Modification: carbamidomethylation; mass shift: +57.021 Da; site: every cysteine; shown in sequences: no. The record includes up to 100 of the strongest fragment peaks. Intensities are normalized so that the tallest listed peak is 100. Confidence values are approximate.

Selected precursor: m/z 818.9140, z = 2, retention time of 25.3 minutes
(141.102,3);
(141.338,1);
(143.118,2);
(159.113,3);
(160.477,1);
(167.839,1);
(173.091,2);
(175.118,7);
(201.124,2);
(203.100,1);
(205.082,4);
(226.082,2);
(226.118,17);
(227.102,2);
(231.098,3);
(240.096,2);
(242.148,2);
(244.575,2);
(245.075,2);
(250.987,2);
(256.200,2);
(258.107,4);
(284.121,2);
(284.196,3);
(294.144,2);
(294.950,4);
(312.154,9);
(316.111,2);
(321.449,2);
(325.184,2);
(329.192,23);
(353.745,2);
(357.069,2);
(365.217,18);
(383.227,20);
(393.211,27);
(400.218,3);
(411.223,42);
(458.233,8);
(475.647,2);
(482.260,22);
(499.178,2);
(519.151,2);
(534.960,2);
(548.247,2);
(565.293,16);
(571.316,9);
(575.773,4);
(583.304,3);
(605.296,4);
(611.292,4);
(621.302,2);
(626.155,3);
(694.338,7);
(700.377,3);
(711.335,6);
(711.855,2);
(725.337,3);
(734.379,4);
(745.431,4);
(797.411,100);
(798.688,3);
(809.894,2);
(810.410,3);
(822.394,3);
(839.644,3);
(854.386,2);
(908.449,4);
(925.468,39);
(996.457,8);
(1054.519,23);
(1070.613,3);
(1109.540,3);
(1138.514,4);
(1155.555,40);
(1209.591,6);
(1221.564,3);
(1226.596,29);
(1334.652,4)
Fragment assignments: 175.118 (y1); 329.192 (y3); 458.233 (y4); 571.316 (y5); 797.411 (y7); 925.468 (y8); 1054.519 (y9); 1155.555 (y10); 1226.596 (y11); 312.154 (b3); 411.223 (b4); 482.260 (b5); 583.304 (b6); 908.449 (y8-NH3); 294.144 (b3-H2O); 393.211 (b4-H2O); 565.293 (b6-H2O); 694.338 (b7-H2O); 822.394 (b8-H2O); 383.227 (a4); 173.091 (int(AT)); 201.124 (int(LS)); 203.100 (int(TE-CO)); 226.118 (int(QP)); 227.102 (int(PE)); 231.098 (int(TE)); 240.096 (int(EQ-H2O)); 258.107 (int(EQ)); 284.121 (int(EGP))
Suggested sequence: [Gln->pyro-Glu]-QLSVATEQPELEGPR
Conf.: firm, 99%
Next best: none in contention
Formula: C70H113N19O26
Mass error: +1.9 ppm
Explained intensity: 75%
Bond coverage: 10 of 14
Species: Homo sapiens
Neutral mass: 1635.813 Da
Stretches of unproven order: Q1-S3, P9-E10, G13-P14

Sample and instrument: The sample derives from Homo sapiens. The fragments were produced by HCD.